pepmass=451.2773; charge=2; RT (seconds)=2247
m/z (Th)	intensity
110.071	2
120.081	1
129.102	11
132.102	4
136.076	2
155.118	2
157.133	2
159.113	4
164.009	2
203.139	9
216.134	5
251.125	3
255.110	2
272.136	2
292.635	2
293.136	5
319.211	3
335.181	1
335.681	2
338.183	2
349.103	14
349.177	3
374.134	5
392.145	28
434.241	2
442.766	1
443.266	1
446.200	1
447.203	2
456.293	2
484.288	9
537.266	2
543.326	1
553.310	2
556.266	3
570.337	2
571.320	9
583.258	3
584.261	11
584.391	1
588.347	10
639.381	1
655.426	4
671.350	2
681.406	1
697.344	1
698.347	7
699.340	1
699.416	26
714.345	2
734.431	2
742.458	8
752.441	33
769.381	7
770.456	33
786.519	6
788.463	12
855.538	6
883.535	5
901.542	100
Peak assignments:
ion	m/z
y1	132.102
y2	203.139
b2-NH3	255.110
b2	272.136
precursor-NH3^2	442.766
a4	456.293
b4	484.288
a5	543.326
b5-H2O	553.310
b5	571.320
b6-H2O	681.406
b6	699.416
a7	742.458
b7-H2O	752.441
b7	770.456
y7	786.519
precursor	901.542
Sequence: DRLVSKAL
Conf.: confident
Other candidates: none found
Calculated monoisotopic mass: 900.5393 Da
Mass error: +0.9 ppm
Matched intensity: 57%
Backbone bonds with an ion: 6 of 7
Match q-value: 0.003
Taxon: Homo sapiens
Stretches of unproven order: L3-V4

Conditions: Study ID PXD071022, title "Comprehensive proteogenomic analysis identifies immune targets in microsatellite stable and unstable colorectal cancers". Sample from Homo sapiens. Conditions of this sample: material: primary tumor tissue (colon); clinical group: colorectal adenocarcinoma; extract: HLA class I peptides (W6/32 immunoprecipitation). Protease: none. The instrument used was Orbitrap Ascend.